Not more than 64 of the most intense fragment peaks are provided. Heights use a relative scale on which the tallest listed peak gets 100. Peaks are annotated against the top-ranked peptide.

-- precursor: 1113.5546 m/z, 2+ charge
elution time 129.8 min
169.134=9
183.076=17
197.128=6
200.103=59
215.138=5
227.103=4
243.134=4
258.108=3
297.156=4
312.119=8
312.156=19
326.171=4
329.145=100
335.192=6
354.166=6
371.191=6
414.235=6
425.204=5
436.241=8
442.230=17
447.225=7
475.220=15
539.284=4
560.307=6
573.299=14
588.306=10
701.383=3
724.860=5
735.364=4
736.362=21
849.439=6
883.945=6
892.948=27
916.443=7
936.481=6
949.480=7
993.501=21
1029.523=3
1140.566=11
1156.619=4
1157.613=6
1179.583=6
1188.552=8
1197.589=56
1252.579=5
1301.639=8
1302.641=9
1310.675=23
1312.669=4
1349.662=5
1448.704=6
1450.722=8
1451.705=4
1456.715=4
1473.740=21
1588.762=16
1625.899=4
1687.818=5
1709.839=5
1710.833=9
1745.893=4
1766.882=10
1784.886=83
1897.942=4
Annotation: {"y3 +STK": 335.192, "y4 +T": 436.241, "y5 +H": 573.299, "y6 +Y": 736.362, "y7 +I": 849.439, "y8 +S": 936.481, "y9 +G": 993.501, "y10 +F": 1140.566, "y11 +G": 1197.589, "y12 +I": 1310.675, "y13 +Y": 1473.740, "y14 +D": 1588.762, "y15 +V": 1687.818, "y16 +P": 1784.886, "y16(2+)": 892.948, "y17(2+) +L": 949.480, "b2 +AQ": 200.103, "b3 +E": 329.145, "b4 +L": 442.230, "b5 +P": 539.284, "b8 +VDY": 916.443, "b9 +I": 1029.523, "y11-H2O": 1179.583, "y13-NH3": 1456.715, "y16-H2O": 1766.882, "y16-H2O(2+)": 883.945, "b2-NH3": 183.076, "b3-NH3": 312.119, "b4-NH3": 425.204, "b7-H2O": 735.364, "a4": 414.235, "internal PV-CO": 169.134, "internal PV": 197.128, "internal EL-CO": 215.138, "internal EL": 243.134, "internal QE": 258.108, "internal PVD": 312.156, "internal QEL": 371.191, "internal PVDY": 475.220, "internal PVDYI": 588.306}
Best candidate: AQELPVDYIGFGSIYHTSTK, probability 0.99
Calculated mass: 2225.1004 Da
Mass error: -2.6 ppm
Cleavages seen: 16 of 19
Species: Aquifex aeolicus

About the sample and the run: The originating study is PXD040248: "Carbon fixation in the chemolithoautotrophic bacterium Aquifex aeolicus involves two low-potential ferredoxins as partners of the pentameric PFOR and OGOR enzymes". The sample was taken from Aquifex aeolicus. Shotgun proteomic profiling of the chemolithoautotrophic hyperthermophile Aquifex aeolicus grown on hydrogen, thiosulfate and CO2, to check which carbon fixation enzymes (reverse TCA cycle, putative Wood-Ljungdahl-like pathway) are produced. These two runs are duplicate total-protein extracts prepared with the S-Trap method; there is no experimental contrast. The sample: strain: VF5; material: cells; medium: SME mineral medium with thiosulfate under H2/CO2; time: late exponential phase; extract: total protein extract (5% SDS), S-Trap digestion. The protein sample was treated with trypsin for digestion. The instrument in this experiment was Q Exactive; ions were fragmented by HCD.